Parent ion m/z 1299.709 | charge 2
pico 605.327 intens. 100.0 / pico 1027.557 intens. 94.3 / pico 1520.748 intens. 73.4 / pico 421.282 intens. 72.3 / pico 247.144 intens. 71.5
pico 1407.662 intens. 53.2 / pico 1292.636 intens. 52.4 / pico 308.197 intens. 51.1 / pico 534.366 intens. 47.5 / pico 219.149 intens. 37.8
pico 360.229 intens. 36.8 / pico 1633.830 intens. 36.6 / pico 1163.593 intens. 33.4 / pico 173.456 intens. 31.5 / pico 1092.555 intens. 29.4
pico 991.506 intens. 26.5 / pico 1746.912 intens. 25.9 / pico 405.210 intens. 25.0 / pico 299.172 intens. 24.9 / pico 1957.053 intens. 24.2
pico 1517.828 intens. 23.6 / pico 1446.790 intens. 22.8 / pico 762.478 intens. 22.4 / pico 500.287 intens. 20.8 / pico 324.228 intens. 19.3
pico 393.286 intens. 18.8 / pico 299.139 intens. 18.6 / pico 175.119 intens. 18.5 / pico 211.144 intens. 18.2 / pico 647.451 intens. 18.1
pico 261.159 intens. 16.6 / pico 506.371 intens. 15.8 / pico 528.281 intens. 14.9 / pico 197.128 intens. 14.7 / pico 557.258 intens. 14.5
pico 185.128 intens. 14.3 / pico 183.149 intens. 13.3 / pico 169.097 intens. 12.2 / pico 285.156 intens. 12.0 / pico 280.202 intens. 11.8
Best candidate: VFLANPPILILDEATSALDSITER (99%)
Formula: C117H192N28O38; Calculated mass: 2597.3952 Da; Matched intensity: 83%; Bond coverage: 15 of 23; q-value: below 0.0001; Precursor neutral mass: 2597.403 Da
Annotated peaks: 605.33 (y_5), 1027.56 (y_19++), 1520.75 (y_14), 421.28 (internal-PPIL), 247.14 (b_2), 1407.66 (y_13), 1292.64 (y_12), 308.20 (internal-PPI), 534.37 (internal-PPILI), 219.15 (a_2), 360.23 (b_3), 1633.83 (y_15), 1163.59 (y_11), 1092.56 (y_10), 991.51 (y_9), 1746.91 (y_16), 405.21 (y_3), 299.17 (internal-LAN), 1957.05 (y_18), 500.29 (y_4-H2O), 324.23 (internal-PIL), 175.12 (y_1), 211.14 (internal-PI), 647.45 (internal-PPILIL), 261.16 (internal-FL), 528.28 (b_5-NH3), 185.13 (internal-LA), 183.15 (internal-PI-CO)

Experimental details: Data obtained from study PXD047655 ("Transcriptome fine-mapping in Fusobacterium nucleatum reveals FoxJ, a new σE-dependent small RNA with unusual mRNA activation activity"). Taxonomy: Fusobacterium nucleatum subsp. nucleatum ATCC 23726. The sample: strain: ATCC 23726; material: cells; genome: NZ_CP028109.1. Digestion enzyme: trypsin. How were the spectra acquired? On Orbitrap Fusion, using HCD.